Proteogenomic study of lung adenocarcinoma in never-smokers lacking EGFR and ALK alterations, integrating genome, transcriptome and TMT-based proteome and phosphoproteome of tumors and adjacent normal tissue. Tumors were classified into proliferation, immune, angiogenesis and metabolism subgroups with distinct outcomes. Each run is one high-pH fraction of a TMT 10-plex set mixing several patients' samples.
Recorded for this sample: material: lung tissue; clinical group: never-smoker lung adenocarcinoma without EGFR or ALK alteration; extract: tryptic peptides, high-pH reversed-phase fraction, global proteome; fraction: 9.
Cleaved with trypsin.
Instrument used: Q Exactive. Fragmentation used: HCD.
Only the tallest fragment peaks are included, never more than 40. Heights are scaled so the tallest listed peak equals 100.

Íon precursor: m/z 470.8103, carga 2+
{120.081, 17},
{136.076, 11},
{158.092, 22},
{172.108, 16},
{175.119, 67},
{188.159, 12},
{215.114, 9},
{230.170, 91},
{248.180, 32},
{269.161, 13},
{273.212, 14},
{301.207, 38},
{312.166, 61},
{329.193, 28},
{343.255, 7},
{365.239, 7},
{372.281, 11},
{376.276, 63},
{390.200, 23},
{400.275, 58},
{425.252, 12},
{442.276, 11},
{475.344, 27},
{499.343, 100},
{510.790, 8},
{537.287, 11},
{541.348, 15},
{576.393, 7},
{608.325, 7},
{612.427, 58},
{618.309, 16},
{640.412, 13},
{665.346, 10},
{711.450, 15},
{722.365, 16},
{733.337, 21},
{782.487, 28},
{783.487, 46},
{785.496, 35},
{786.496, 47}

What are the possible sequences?
(tmt)-AVVLPGR
Assignment confidence: 0.98

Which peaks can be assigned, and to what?
y1-NH3 at 158.092, y1 at 175.119, y2-NH3 at 215.114, intact tag at 230.170, a1 at 273.212, b1 at 301.207, y3-NH3 at 312.166, y3 at 329.193, a2 at 372.281, b2 at 400.275, y4-NH3 at 425.252, y4 at 442.276, b3 at 499.343, y5 at 541.348, b4 at 612.427, y6 at 640.412

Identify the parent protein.
Protein ELYS (AHCTF1, Q8WYP5), residues 119 to 125 (shared; other genes: 1).

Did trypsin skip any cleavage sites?
No.

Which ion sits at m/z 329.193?
The m/z 329.193 peak is y3, meaning the last 3 residues (PGR), charge 1+.